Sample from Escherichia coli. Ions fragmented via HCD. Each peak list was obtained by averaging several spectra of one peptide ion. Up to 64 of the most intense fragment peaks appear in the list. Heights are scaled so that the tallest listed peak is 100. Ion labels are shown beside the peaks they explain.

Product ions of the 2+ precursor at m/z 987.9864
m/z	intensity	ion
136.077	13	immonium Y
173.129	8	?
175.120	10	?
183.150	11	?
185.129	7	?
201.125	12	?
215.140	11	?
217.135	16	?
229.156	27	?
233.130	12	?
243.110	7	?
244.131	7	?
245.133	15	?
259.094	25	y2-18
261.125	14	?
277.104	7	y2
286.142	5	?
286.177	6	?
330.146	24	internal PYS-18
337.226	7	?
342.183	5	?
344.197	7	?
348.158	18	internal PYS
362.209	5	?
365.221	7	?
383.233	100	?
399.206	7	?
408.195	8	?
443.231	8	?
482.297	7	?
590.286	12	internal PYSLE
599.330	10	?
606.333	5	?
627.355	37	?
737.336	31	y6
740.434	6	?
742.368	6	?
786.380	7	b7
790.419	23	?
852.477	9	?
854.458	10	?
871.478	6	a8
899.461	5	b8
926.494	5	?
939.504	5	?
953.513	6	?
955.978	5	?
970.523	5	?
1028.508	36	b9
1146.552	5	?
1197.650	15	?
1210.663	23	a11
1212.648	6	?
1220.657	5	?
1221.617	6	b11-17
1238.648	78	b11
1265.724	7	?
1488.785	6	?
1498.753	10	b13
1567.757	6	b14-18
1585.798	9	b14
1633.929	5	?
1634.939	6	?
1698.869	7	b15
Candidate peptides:
1. DDANTLRIEPLPYSLEE: 0.90
Modified residues: none | Elemental formula: C86H135N21O32 | Calculated mass: 1973.9582 Da | Cleavages seen: 7 of 16